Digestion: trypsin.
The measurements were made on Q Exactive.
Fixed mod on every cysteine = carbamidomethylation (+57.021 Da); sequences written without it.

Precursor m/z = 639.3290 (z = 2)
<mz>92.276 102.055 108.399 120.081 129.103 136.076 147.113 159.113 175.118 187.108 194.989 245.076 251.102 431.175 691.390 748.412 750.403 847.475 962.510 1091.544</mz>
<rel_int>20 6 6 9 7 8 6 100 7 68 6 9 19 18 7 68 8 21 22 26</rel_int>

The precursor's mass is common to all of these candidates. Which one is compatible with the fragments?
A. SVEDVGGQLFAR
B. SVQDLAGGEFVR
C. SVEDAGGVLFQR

A, namely SVEDVGGQLFAR.

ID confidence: confident
Peak assignments: 102.055 imm(E), 120.081 imm(F), 159.113 a2, 175.118 y1, 187.108 b2, 245.076 int. ED, 431.175 b4, 691.390 y6, 748.412 y7, 847.475 y8, 962.510 y9, 1091.544 y10